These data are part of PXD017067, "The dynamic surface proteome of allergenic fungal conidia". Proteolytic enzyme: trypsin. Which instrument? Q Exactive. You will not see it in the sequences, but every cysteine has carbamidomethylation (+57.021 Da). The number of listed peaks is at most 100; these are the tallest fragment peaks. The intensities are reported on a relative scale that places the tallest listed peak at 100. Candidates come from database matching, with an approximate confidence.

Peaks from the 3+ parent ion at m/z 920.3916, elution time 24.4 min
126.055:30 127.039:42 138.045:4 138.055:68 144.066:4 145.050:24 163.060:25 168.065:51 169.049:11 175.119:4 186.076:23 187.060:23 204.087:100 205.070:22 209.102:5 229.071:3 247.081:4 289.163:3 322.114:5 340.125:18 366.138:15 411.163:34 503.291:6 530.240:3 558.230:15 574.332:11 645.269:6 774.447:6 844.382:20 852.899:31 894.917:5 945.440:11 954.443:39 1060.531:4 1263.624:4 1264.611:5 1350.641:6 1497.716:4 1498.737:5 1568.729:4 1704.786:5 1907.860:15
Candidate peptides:
- SDHAFSGN[+1054.3700]DSLATLNR, probability 0.90
Modifications: an N-glycan of composition HexNAc2Hex4 on N8
Molecular formula: C110H175N25O57
Mass error: -1.2 ppm
Explained intensity: 65%
Backbone bonds with an ion: 9 of 15
Protein: 6-phosphogluconolactonase (AFUA_2G05240, Q4WHI9)
Protein positions: 304-319
Order not shown by the fragments: S1-H3, G7-D9, S10-L11, T13-L14
Fragment assignments:
138.055,HexNAc fragment
144.066,HexNAc fragment
168.065,HexNAc-2H2O
175.119,y1
186.076,HexNAc-H2O
204.087,HexNAc
209.102,internal-HA
289.163,y2
322.114,b3-H2O
340.125,b3
366.138,HexHexNAc
411.163,b4
503.291,y4
530.240,a5
558.230,b5
574.332,y5
645.269,b6
774.447,y7
852.899,Y0++
954.443,Y1++
1060.531,y10
1704.786,Y0
1907.860,Y1